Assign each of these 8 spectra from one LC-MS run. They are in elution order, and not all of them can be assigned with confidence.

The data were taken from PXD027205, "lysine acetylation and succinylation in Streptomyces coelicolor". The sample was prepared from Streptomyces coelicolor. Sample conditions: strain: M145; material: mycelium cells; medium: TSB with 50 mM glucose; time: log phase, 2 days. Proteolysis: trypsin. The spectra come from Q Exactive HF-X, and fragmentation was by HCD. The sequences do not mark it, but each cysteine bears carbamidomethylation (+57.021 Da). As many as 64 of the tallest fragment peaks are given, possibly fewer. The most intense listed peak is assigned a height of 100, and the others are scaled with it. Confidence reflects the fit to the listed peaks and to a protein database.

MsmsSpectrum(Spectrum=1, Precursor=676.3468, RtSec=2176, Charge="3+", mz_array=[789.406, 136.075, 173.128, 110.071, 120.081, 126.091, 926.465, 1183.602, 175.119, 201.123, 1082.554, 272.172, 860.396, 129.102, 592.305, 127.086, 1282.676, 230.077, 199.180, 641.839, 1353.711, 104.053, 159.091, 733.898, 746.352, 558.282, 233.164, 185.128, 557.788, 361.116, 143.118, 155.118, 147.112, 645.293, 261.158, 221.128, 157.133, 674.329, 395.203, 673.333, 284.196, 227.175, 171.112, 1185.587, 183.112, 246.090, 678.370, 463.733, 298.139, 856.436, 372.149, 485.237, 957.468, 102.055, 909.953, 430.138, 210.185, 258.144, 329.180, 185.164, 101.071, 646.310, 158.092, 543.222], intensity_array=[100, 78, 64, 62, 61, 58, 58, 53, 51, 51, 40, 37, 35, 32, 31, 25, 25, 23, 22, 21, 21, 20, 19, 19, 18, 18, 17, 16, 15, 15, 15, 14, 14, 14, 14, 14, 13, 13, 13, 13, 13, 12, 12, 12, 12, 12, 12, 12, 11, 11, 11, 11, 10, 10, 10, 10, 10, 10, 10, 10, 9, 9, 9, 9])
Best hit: LSDGGMLAVTGVHPTMWVR
Confidence: 99%
Modified residues: none; From protein: FAD-binding FR-type domain-containing protein (SCO4048, Q9AK69); Taxon: Streptomyces coelicolor; Observed mass: 2026.019 Da
Labelled peaks: 175.119 = y1, 789.406 = y6, 395.203 = y6^2+, 926.465 = y7, 463.733 = y7^2+, 1082.554 = y9, 1183.602 = y10, 592.305 = y10^2+, 1282.676 = y11, 641.839 = y11^2+, 1353.711 = y12, 733.898 = y13^2+, 856.436 = y16^2+, 957.468 = y18^2+, 201.123 = b2, 158.092 = y1-NH3, 183.112 = b2-H2O, 298.139 = b3-H2O, 543.222 = b6-H2O, 173.128 = a2, 143.118 = AV-CO internal, 157.133 = LA-CO internal, 171.112 = AV internal, 185.128 = LA internal, 230.077 = DGG internal, 246.090 = GGM internal, 258.144 = VTG internal, 284.196 = LAV internal, 329.180 = AVTG internal, 361.116 = DGGM internal, 104.053 = Imm-M, 110.071 = Imm-H, 159.091 = Imm-W

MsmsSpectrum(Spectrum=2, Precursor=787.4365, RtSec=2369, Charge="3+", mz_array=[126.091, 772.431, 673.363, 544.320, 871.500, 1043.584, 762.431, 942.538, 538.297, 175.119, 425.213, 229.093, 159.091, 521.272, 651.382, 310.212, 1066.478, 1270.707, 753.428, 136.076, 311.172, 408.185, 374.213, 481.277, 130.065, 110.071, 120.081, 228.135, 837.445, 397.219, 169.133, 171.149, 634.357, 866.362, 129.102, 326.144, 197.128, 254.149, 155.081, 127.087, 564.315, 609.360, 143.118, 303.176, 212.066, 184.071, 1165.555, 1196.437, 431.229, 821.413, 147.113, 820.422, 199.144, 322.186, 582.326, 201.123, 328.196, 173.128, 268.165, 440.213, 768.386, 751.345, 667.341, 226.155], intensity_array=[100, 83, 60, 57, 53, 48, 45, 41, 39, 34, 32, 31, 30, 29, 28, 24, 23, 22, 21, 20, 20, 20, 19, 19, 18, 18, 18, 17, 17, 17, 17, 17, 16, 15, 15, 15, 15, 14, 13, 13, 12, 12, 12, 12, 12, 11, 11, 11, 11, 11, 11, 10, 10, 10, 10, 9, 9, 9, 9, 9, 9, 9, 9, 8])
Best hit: NNPVLIGEPGVGK(+42.01)TAVVEGLAQR
Confidence: 99%
Modified residues: acetylation on K13; From protein: Chaperone protein ClpB (clpB, Q8CJV9); Taxon: Streptomyces coelicolor; Observed mass: 2359.288 Da
Labelled peaks: 175.119 = y1, 303.176 = y2, 374.213 = y3, 544.320 = y5, 673.363 = y6, 772.431 = y7, 871.500 = y8, 942.538 = y9, 1043.584 = y10, 1270.707 = y12, 762.431 = y15^2+, 229.093 = b2, 326.144 = b3, 425.213 = b4, 538.297 = b5, 651.382 = b6, 837.445 = b8, 753.428 = y15-H2O^2+, 212.066 = b2-NH3, 408.185 = b4-NH3, 521.272 = b5-NH3, 634.357 = b6-NH3, 820.422 = b8-NH3, 397.219 = a4, 127.087 = PG-CO internal, 155.081 = PG internal, 169.133 = PV-CO internal, 171.149 = VV-CO internal, 197.128 = PV internal, 199.144 = VV internal, 228.135 = GK(+42.01) internal, 254.149 = PGV internal, 310.212 = PVL internal, 311.172 = NPV internal, 481.277 = PGVGK(+42.01) internal, 582.326 = PGVGK(+42.01)T internal, 609.360 = PVLIGE internal, 126.091 = Imm-K(ac)-NH3, 143.118 = Imm-K(ac)

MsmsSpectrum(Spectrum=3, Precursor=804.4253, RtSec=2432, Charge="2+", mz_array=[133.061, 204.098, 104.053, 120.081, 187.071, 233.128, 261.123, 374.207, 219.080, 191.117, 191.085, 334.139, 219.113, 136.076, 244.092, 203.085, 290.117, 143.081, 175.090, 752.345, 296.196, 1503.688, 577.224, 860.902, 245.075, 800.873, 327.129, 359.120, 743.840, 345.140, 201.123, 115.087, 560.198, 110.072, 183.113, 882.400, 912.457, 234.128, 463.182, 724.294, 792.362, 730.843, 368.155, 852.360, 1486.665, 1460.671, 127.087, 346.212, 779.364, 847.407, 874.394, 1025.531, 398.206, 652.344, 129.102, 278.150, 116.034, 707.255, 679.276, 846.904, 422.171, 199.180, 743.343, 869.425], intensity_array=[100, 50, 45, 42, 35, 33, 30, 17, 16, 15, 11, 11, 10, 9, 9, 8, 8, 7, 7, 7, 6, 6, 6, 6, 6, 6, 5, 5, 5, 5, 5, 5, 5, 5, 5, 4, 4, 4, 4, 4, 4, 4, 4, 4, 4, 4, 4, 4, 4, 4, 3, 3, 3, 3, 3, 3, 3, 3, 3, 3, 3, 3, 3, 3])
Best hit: DQTLFTYLHLAASK
Confidence: 60%
Observed mass: 1606.836 Da
Labelled peaks: 244.092 = b2, 345.140 = b3, 652.344 = b11^2+, 129.102 = y1-H2O, 327.129 = b3-H2O, 110.072 = Imm-H, 120.081 = Imm-F, 136.076 = Imm-Y

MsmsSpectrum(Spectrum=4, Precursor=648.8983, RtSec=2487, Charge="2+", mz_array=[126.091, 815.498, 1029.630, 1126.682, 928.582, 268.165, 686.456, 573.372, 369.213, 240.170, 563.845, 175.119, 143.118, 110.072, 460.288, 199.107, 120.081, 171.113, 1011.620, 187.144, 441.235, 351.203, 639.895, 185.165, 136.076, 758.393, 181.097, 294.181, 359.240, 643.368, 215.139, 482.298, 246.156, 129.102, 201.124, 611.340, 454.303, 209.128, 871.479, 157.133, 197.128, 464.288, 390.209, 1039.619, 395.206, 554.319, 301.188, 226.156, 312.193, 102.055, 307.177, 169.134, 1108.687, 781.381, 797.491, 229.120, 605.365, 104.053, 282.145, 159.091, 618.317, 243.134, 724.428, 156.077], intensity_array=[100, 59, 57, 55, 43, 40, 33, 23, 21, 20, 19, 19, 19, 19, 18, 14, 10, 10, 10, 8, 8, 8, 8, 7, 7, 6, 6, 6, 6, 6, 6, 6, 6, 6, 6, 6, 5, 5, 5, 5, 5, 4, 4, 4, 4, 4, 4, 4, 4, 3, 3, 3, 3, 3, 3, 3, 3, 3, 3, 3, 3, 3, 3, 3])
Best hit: K(+42.01)PTLELLTLAR
Confidence: 99%
Modified residues: acetylation on K1; From protein: Electron transfer flavoprotein, alpha subunit (SCO1081, Q9K418); Taxon: Streptomyces coelicolor; Observed mass: 1295.782 Da
Labelled peaks: 175.119 = y1, 246.156 = y2, 359.240 = y3, 460.288 = y4, 573.372 = y5, 686.456 = y6, 815.498 = y7, 928.582 = y8, 1029.630 = y9, 1126.682 = y10, 563.845 = y10^2+, 268.165 = b2, 369.213 = b3, 482.298 = b4, 611.340 = b5, 724.428 = b6, 797.491 = y7-H2O, 1011.620 = y9-H2O, 351.203 = b3-H2O, 464.288 = b4-H2O, 143.118 = a1, 240.170 = a2, 454.303 = a4, 639.895 = prec-H2O^2+, 171.113 = PT-CO internal, 181.097 = PT-H2O internal, 187.144 = TL-CO internal, 197.128 = TL-H2O internal, 199.107 = PT internal, 215.139 = TL internal, 243.134 = LE internal, 294.181 = PTL-H2O internal, 312.193 = PTL internal, 441.235 = PTLE internal, 554.319 = PTLEL internal, 102.055 = Imm-E, 126.091 = Imm-K(ac)-NH3

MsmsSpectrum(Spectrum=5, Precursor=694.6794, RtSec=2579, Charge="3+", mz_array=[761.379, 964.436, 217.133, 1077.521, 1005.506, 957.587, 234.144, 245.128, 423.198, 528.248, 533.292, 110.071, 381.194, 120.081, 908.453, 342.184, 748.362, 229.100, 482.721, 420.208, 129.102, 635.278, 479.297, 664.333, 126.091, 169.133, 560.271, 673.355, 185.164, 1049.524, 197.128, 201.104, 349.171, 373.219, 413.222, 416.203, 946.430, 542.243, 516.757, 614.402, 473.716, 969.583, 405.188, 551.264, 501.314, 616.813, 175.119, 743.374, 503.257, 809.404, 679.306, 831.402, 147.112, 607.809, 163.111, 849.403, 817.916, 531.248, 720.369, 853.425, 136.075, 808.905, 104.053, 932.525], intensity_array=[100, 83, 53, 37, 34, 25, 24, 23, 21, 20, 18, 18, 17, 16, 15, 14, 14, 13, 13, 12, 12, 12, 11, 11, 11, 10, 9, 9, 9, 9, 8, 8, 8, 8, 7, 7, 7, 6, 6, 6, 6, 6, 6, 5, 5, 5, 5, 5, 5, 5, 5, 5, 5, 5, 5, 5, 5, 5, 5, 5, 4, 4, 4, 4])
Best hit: K(+42.01)DHPDLTDLPFPMLADSK
Confidence: 99%
Modified residues: acetylation on K1; From protein: Alkyl hydroperoxide reductase C (ahpC, Q9FBP5); Taxon: Streptomyces coelicolor; Observed mass: 2081.016 Da
Labelled peaks: 147.112 = y1, 234.144 = y2, 349.171 = y3, 420.208 = y4, 533.292 = y5, 664.333 = y6, 761.379 = y7, 381.194 = y7^2+, 908.453 = y8, 1005.506 = y9, 503.257 = y9^2+, 423.198 = b3, 635.278 = b5, 748.362 = b6, 849.403 = b7, 964.436 = b8, 482.721 = b8^2+, 1077.521 = b9, 129.102 = y1-H2O, 743.374 = y7-H2O, 405.188 = b3-H2O, 831.402 = b7-H2O, 416.203 = b7-H2O^2+, 946.430 = b8-H2O, 473.716 = b8-H2O^2+, 720.369 = a6, 1049.524 = a9, 201.104 = PM-CO internal, 217.133 = PF-CO internal, 229.100 = PM internal, 245.128 = PF internal, 342.184 = PML internal, 413.222 = PMLA internal, 528.248 = PMLAD internal, 542.243 = PDLTD internal, 104.053 = Imm-M, 110.071 = Imm-H, 120.081 = Imm-F, 126.091 = Imm-K(ac)-NH3

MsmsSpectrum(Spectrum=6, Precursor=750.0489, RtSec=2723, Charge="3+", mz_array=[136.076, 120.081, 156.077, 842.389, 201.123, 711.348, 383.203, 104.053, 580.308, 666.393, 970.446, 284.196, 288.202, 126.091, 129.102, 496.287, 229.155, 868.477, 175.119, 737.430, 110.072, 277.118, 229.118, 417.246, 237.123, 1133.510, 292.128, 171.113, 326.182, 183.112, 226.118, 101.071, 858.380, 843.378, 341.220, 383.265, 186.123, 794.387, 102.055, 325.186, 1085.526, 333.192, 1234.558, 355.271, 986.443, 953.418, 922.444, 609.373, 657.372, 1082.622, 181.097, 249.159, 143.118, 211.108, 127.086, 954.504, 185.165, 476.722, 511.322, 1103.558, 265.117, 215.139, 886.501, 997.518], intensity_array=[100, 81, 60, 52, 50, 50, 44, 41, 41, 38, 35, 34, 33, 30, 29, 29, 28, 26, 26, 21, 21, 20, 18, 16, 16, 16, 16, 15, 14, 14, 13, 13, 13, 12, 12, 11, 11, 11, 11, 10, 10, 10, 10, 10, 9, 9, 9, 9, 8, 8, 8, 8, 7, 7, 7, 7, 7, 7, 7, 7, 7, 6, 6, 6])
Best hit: IGLVSK(+42.01)SGTLTYQM(+15.99)MYELR
Confidence: 98%
Modified residues: acetylation on K6 and oxidation on M14; From protein: Succinate--CoA ligase [ADP-forming] subunit alpha (sucD, Q9KY55); Taxon: Streptomyces coelicolor; Observed mass: 2247.125 Da
Labelled peaks: 175.119 = y1, 288.202 = y2, 417.246 = y3, 580.308 = y4, 711.348 = y5, 858.380 = y6, 986.443 = y7, 171.113 = b2, 284.196 = b3, 383.265 = b4, 794.387 = y6-CH4SO, 922.444 = y7-CH4SO, 868.477 = b9-NH3, 143.118 = a2, 355.271 = a4, 101.071 = Imm-Q, 102.055 = Imm-E, 104.053 = Imm-M, 126.091 = Imm-K(ac)-NH3, 136.076 = Imm-Y

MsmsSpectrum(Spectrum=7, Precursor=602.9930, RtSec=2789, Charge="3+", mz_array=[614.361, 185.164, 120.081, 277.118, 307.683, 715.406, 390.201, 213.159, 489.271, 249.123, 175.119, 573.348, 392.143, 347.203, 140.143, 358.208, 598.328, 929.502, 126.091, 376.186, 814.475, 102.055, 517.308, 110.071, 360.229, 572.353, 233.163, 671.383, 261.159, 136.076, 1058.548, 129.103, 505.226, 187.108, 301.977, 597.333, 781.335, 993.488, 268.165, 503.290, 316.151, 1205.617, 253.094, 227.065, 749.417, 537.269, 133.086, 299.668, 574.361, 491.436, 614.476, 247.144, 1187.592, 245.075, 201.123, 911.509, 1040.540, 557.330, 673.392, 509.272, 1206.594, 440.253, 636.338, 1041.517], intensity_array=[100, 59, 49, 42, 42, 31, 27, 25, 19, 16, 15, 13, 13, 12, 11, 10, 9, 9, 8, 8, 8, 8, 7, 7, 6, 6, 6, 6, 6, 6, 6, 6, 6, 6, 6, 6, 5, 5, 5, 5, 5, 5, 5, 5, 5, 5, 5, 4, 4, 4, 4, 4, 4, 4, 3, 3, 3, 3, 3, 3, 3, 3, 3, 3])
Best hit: IVFELFEDVTPK(+42.01)TAR
Confidence: 99%
Modified residues: acetylation on K12; From protein: Peptidyl-prolyl cis-trans isomerase (cypH, Q93J09); Taxon: Streptomyces coelicolor; Observed mass: 1805.957 Da
Labelled peaks: 175.119 = y1, 347.203 = y3, 517.308 = y4, 614.361 = y5, 307.683 = y5^2+, 715.406 = y6, 358.208 = y6^2+, 814.475 = y7, 929.502 = y8, 1058.548 = y9, 1205.617 = y10, 213.159 = b2, 360.229 = b3, 489.271 = b4, 749.417 = b6, 993.488 = b8, 597.333 = y5-NH3, 1040.540 = y9-H2O, 1041.517 = y9-NH3, 1187.592 = y10-H2O, 185.164 = a2, 201.123 = VT internal, 227.065 = ED-H2O internal, 233.163 = LF-CO internal, 245.075 = ED internal, 247.144 = VF internal, 249.123 = FE-CO internal, 261.159 = LF internal, 268.165 = PK(+42.01) internal, 277.118 = FE internal, 316.151 = DVT internal, 376.186 = VFE internal, 390.201 = FEL internal, 392.143 = FED internal, 440.253 = PK(+42.01)TA internal, 505.226 = LFED internal, 537.269 = FELF internal, 102.055 = Imm-E, 120.081 = Imm-F, 126.091 = Imm-K(ac)-NH3

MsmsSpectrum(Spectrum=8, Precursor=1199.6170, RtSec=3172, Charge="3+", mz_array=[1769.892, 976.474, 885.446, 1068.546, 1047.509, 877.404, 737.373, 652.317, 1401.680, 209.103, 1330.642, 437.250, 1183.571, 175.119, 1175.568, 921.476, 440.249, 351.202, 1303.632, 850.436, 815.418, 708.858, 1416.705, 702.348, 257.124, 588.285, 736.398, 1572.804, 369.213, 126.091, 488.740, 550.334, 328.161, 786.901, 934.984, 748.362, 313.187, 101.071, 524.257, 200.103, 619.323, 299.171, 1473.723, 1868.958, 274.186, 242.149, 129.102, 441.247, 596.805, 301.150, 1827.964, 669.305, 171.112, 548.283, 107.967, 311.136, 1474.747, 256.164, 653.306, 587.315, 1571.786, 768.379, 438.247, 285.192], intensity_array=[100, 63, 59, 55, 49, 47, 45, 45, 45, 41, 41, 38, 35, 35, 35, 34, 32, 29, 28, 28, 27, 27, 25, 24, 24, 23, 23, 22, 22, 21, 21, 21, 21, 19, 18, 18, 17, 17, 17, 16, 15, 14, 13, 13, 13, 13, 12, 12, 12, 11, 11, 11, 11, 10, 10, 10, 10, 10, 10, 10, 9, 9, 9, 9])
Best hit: AHPELAEEVAQQLGVGVVPTK(+42.01)AFDFANGEIYVR
Confidence: 99%
Modified residues: acetylation on K21; From protein: Ribose-phosphate pyrophosphokinase (prs, Q9K3U0); Taxon: Streptomyces coelicolor; Observed mass: 3595.829 Da
Labelled peaks: 175.119 = y1, 274.186 = y2, 437.250 = y3, 550.334 = y4, 736.398 = y6, 850.436 = y7, 921.476 = y8, 1068.546 = y9, 1183.571 = y10, 1330.642 = y11, 1401.680 = y12, 1571.786 = y13, 1769.892 = y15, 885.446 = y15^2+, 1868.958 = y16, 934.984 = y16^2+, 209.103 = b2, 548.283 = b5, 619.323 = b6, 748.362 = b7, 877.404 = b8, 976.474 = b9, 488.740 = b9^2+, 1047.509 = b10, 524.257 = b10^2+, 1175.568 = b11, 588.285 = b11^2+, 1303.632 = b12, 652.317 = b12^2+, 1416.705 = b13, 708.858 = b13^2+, 1473.723 = b14, 737.373 = b14^2+, 1572.804 = b15, 786.901 = b15^2+, 815.418 = b16^2+, 1827.964 = b18, 171.112 = VA internal, 200.103 = AQ internal, 242.149 = QL internal, 256.164 = VGV internal, 257.124 = QQ internal, 299.171 = VAQ internal, 313.187 = GVGV internal, 328.161 = AQQ internal, 351.202 = PTK(+42.01)-H2O internal, 369.213 = PTK(+42.01) internal, 440.249 = PTK(+42.01)A internal, 441.247 = AQQL internal, 587.315 = PTK(+42.01)AF internal, 669.305 = PELAEE internal, 702.348 = PTK(+42.01)AFD internal, 101.071 = Imm-Q, 126.091 = Imm-K(ac)-NH3